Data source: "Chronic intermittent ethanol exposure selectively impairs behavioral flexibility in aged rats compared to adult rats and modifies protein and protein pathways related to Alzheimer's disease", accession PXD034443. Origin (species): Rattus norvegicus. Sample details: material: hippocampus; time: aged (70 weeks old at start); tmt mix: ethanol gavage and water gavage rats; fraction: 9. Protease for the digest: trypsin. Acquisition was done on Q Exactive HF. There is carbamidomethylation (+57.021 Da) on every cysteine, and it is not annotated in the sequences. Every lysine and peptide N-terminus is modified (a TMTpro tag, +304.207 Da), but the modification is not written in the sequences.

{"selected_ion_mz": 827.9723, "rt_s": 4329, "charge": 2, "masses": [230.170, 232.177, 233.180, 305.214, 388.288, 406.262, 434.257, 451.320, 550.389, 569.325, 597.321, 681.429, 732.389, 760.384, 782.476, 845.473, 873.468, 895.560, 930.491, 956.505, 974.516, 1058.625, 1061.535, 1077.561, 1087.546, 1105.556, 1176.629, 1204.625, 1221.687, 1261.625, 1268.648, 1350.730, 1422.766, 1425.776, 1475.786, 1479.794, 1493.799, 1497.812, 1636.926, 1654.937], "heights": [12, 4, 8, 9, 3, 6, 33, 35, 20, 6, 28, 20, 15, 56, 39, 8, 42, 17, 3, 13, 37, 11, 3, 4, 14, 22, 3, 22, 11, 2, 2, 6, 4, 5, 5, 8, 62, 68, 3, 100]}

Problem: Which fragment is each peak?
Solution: 451.320 y1 +K, 550.389 y2 +V, 681.429 y3 +M, 782.476 y4 +T, 895.560 y5 +I, 1058.625 y6 +Y, 1221.687 y7 +Y, 434.257 b1 +E, 597.321 b2 +Y, 760.384 b3 +Y, 873.468 b4 +I, 974.516 b5 +T, 1105.556 b6 +M, 1204.625 b7 +V, 956.505 b5-H2O, 1087.546 b6-H2O, 406.262 a1, 569.325 a2, 732.389 a3, 845.473 a4, 1077.561 a6, 1176.629 a7, 1654.937 prec, 305.214 intact tag

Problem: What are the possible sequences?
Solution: EYYITMVK (0.99)